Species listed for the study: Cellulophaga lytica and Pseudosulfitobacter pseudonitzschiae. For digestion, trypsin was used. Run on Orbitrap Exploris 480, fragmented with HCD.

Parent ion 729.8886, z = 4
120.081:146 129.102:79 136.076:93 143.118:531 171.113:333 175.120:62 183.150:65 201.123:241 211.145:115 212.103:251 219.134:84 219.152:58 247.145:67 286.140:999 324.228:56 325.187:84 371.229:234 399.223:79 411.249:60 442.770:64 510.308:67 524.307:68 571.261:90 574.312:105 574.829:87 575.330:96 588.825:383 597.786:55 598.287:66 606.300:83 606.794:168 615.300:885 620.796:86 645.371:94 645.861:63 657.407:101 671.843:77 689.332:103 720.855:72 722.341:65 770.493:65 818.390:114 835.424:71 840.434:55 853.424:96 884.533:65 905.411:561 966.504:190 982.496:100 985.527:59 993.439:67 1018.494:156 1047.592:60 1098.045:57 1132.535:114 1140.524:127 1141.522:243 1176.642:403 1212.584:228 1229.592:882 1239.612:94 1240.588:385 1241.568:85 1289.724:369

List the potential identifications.
GLDIPLLPHVINYEIPNISEDYVHR
How sure: near certain, 99%

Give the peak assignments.
b3 (286.14); y10^2 (615.30); y10 (1229.59); y7 (905.41); a2 (143.12); b2 (171.11); int PN (212.10); int IS (201.12); a4 (371.23); y10-NH3^2 (606.79); y8 (1018.49); int IP (211.15); y9 (1132.54); y6 (818.39); y4 (574.31); y5 (689.33); int PLLPHV (657.41); imm(Y) (136.08); int IPN (325.19); y10-H2O^2 (606.30); b4 (399.22); y11^2 (671.84); int IP-CO (183.15); y1 (175.12); y3 (411.25); y18^2 (1098.05); int IPL (324.23)

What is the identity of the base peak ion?
m/z 286.140 is identified as b3, representing the first 3 residues (GLD), charge 1+.